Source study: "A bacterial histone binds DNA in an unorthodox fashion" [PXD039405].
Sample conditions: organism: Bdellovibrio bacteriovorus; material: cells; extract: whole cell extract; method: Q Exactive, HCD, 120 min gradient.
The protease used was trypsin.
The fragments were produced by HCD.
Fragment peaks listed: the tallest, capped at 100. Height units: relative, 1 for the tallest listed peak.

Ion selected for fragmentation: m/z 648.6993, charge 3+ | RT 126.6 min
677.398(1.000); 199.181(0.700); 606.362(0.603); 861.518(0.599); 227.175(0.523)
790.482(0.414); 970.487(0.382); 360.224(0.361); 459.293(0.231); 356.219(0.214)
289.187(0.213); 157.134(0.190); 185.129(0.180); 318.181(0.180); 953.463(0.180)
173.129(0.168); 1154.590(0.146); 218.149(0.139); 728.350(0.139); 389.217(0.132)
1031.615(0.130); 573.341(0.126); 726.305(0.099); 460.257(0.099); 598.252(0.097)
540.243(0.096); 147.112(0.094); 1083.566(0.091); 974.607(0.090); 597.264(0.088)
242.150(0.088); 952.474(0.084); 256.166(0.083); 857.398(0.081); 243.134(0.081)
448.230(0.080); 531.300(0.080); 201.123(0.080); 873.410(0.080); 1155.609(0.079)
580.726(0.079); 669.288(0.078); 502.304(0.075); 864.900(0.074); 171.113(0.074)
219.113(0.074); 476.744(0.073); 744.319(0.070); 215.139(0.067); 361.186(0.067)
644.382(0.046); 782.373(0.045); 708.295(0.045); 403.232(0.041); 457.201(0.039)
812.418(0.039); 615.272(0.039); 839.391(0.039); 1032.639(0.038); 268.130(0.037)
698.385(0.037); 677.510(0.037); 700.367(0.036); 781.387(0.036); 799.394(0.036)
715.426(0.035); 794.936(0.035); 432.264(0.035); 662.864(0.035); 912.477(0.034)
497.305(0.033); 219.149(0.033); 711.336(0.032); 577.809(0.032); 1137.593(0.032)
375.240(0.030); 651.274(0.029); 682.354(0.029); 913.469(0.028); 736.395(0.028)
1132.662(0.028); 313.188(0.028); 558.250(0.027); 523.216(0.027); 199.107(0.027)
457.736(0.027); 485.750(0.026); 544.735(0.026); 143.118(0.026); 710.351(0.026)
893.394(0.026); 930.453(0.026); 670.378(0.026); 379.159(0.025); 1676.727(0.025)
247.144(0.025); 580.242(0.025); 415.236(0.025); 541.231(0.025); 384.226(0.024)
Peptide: IIEPTSGNTGIALAFVAAAK, 0.70 or ILEPTSGNTGIALAFVAAAK, 0.25
Observed mass: 1943.076 Da
Marked peaks (top candidate): 147.11 (y1) | 218.15 (y2) | 289.19 (y3) | 360.22 (y4) | 459.29 (y5) | 606.36 (y6) | 677.40 (y7) | 790.48 (y8) | 861.52 (y9) | 974.61 (y10) | 1031.62 (y11) | 1132.66 (y12) | 794.94 (y17^2) | 227.18 (b2) | 356.22 (b3) | 812.42 (b8) | 913.47 (b9) | 970.49 (b10) | 1083.57 (b11) | 1154.59 (b12) | 201.12 (y2-NH3) | 952.47 (b10-H2O) | 953.46 (b10-NH3) | 1137.59 (b12-NH3) | 199.18 (a2) | 143.12 (int GI-CO) | 157.13 (int IA-CO) | 171.11 (int GI) | 185.13 (int IA) | 199.11 (int PT) | 215.14 (int IE-CO) | 219.11 (int AF) | 219.15 (int FV-CO) | 242.15 (int GIA) | 243.13 (int IE) | 247.14 (int FV) | 256.17 (int ALA) | 313.19 (int VAAA) | 318.18 (int AFV) | 389.22 (int AFVA) | 403.23 (int ALAF) | 457.20 (int PTSGN) | 558.25 (int PTSGNT)